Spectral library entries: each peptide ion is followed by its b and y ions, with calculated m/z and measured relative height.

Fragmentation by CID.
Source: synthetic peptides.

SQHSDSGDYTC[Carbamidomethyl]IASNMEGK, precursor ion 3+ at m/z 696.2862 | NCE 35
204.134 5 y2
216.098 1 b2
278.112 1 b5++
289.634 1 y5++
333.150 6 y6++
333.177 6 y3
350.138 1 b7++
353.157 1 b3
368.668 2 y7++
407.652 1 b8++
425.210 5 y8++
440.189 2 b4
464.217 11 y4
489.183 11 b9++
539.707 23 b10++
555.750 6 y10++
578.260 20 y5
619.723 32 b11++
642.248 5 b6
665.292 100 y6
676.265 63 b12++
699.269 1 b7
711.783 36 b13++
723.305 2 y13++
736.329 95 y7
755.299 19 b14++
766.821 3 y14++
812.321 10 b15++
814.296 1 b8
824.335 1 y15++
849.413 37 y8
867.851 2 y16++
877.841 25 b16++
977.360 3 b9
1009.444 4 y9
1078.407 4 b10
1110.492 1 y10
1238.438 5 b11
1351.522 1 b12
1623.634 1 b15

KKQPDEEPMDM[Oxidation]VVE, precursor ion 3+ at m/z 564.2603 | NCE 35
193.132 1 b3++
247.129 3 y2
257.197 1 b2
299.171 1 b5++
346.197 1 y3
363.693 1 b6++
385.256 1 b3
428.214 1 b7++
476.740 1 b8++
482.309 6 b4
493.233 1 y4
542.261 3 b9++
597.336 1 b5
599.774 1 b10++
608.260 1 y5
673.292 4 b11++
722.826 45 b12++
726.378 1 b6
739.300 1 y6
772.360 100 b13++
781.839 3 y13++
836.353 1 y7
855.421 1 b7
952.473 1 b8
965.395 1 y8
1083.514 1 b9
1198.541 1 b10
1345.576 1 b11
1444.645 1 b12

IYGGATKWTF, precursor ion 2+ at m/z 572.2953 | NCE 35
166.086 5 y1
267.134 13 y2
277.155 28 b2
334.176 4 b3
346.192 1 b7++
377.200 1 y6++
391.198 2 b4
434.222 7 y8++
439.232 1 b8++
453.213 6 y3
462.235 9 b5
489.756 14 b9++
515.753 9 y9++
563.282 35 b6
581.308 5 y4
682.356 18 y5
691.377 9 b7
753.393 5 y6
810.414 8 y7
867.436 100 y8
877.457 18 b8
978.504 33 b9
1030.499 6 y9

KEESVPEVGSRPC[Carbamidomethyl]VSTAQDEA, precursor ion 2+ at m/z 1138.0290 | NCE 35
334.124 1 y3
387.187 2 b3
462.183 1 y4
474.219 1 b4
533.220 1 y5
573.288 18 b5
617.280 1 y11++
634.268 1 y6
648.333 1 b12++
670.341 1 b6
689.307 1 y13++
721.300 2 y7
728.348 1 b13++
777.883 1 b14++
799.383 5 b7
803.362 1 y15++
820.368 1 y8
821.399 1 b15++
851.889 6 y16++
871.923 4 b16++
898.452 12 b8
901.423 4 y17++
907.441 6 b17++
955.473 3 b9
971.470 10 b18++
980.399 3 y9
1009.460 9 y19++
1028.984 64 b19++
1042.505 3 b10
1073.981 13 y20++
1077.452 10 y10
1093.505 33 b20++
1198.606 13 b11
1233.553 3 y11
1295.659 1 b12
1320.585 3 y12
1377.606 29 y13
1455.690 1 b13
1476.675 14 y14
1554.758 6 b14
1605.717 2 y15
1641.790 1 b15
1702.770 100 y16
1742.838 1 b16
1801.839 4 y17
1813.875 3 b17
1888.870 5 y18
1941.933 1 b18

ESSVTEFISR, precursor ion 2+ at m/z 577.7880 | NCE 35
175.119 2 y1
217.082 1 b2
262.151 43 y2
304.114 1 b3
375.235 37 y3
376.701 1 y6++
403.182 4 b4
426.235 1 y7++
469.751 5 y8++
504.230 3 b5
513.267 1 y9++
522.303 63 y4
633.273 3 b6
651.346 36 y5
752.394 100 y6
780.341 1 b7
851.462 6 y7
893.425 3 b8
938.494 11 y8
980.457 1 b9
1025.526 1 y9